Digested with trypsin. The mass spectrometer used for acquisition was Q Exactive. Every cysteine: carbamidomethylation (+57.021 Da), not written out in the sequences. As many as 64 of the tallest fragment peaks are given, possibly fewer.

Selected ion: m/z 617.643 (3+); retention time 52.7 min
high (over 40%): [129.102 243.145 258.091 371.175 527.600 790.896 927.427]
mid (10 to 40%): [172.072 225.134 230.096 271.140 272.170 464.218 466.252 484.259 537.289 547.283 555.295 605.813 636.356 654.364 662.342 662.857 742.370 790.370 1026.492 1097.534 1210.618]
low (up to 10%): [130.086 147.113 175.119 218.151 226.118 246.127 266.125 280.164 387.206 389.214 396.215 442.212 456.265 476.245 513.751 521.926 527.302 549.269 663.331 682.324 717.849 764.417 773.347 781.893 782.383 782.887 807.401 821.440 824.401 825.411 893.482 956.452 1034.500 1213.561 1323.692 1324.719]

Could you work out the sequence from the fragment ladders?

Charge 3+ and m/z 617.643 put the neutral mass of the precursor at 1849.907 Da.

Start at 19.018 (water plus a proton) and follow the y series from the C-terminus:
y1 147.113: +128.095 = K
y2 218.151: +71.038 = A
y4 389.214: +171.063 = perhaps G + N (order unknown)
y5 476.245: +87.031 = S
y6 547.283: +71.038 = A
y8 790.370: +243.087 = perhaps D + Q, or E + N, or G + W (order unknown)
y9 927.427: +137.057 = H
y10 1026.492: +99.065 = V
y11 1097.534: +71.042 = A
y12 1210.618: +113.084 = L/I
y13 1323.692: +113.074 = L/I
MH+ - last y ion: 527.22 = an open gap

b ladder as read from the N-terminus, with a proton (1.007) as the base:
b 172.072: +171.065 = perhaps G + N (order unknown)
b 271.140: +99.068 = V

From b 271.140, y 1323.692 and the neutral mass: 257.09 = perhaps C(+57.02) + P, or E + Q (order unknown)

These steps get as far as (171.065 Da)V(257.09 Da)LLAVH(243.087 Da)AS(171.063 Da)AK, leaving the gaps open. Leu and Ile weigh the same, so both are written L.

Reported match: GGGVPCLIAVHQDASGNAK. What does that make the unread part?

Gap 171.065 -> GGG (171.064)
Gap 257.09 -> PC(cam) (257.083)
Gap 243.087 -> QD (243.086)
Gap 171.063 -> GN (171.064)
Whole peptide: calculated 1849.910 Da, measured 1849.907.

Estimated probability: 99%
Ions assigned: [(147.113, "y1"), (218.151, "y2"), (389.214, "y4"), (476.245, "y5"), (547.283, "y6"), (790.370, "y8"), (927.427, "y9"), (464.218, "y9^2"), (1026.492, "y10"), (513.751, "y10^2"), (1097.534, "y11"), (549.269, "y11^2"), (1210.618, "y12"), (605.813, "y12^2"), (1323.692, "y13"), (742.370, "y14^2"), (790.896, "y15^2"), (172.072, "b3"), (271.140, "b4"), (129.102, "y1-H2O"), (130.086, "y1-NH3"), (773.347, "y8-NH3"), (781.893, "y15-H2O^2"), (782.383, "y15-NH3^2"), (243.145, "a4"), (230.096, "PC-CO internal"), (258.091, "PC internal"), (266.125, "HQ internal"), (371.175, "PCL internal"), (387.206, "CLI internal"), (484.259, "PCLI internal"), (555.295, "PCLIA internal"), (654.364, "PCLIAV internal"), (782.887, "y15-NH3^2+i")]
Likely co-fragmented peptide: GPVGHAFASMAGQVAGHPR/3 at m/z 616.31, with y1 175.119, y2 272.170, y4 466.252, y5 537.289, y6 636.356, y7 764.417, y8 821.440, b9 824.401